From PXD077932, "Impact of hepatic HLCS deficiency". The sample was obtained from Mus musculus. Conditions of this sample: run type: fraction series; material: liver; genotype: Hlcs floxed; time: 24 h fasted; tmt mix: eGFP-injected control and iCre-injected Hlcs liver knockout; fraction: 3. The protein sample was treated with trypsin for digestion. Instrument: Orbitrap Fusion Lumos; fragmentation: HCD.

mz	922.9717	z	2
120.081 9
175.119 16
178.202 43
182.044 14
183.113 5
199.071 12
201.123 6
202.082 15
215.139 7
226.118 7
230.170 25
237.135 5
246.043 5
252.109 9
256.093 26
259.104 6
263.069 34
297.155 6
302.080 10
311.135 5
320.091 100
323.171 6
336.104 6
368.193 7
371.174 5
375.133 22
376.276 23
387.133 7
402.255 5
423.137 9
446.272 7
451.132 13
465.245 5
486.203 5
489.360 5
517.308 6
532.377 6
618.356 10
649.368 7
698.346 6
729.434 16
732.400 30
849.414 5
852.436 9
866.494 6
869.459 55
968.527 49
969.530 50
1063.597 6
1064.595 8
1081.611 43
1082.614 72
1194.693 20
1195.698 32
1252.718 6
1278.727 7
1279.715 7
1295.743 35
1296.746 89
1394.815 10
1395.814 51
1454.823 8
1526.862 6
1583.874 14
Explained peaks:
y1 +R	175.119
y4 +SAL	446.272
y5 +A	517.308
y6 +T	618.356
y7 +N	732.400
y8 +H	869.459
y9 +V	968.527
y10 +L	1081.611
y11 +I	1194.693
y12 +T	1295.743
y13 +V	1394.815
b2 +DM(ox)	263.069
b3 +G	320.091
b4 +M	451.132
y8-NH3	852.436
y10-H2O	1063.597
y12-NH3	1278.727
b2-CH4SO	199.071
b3-CH4SO	256.093
b3-H2O	302.080
b4-CH4SO	387.133
b5-CH4SO	486.203
a4	423.137
int VT-H2O	183.113
int VT	201.123
int TI	215.139
int VH	237.135
int HN	252.109
int M(ox)GM	336.104
y9 isotope	969.530
Peptide matches:
* DM(ox)GMVTILVHNTASALR, probability 99%
Modifications: oxidation on M2
Monoisotopic mass: 1843.9284 Da
Precursor mass error: +0.2 ppm
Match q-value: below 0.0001
Species: Mus musculus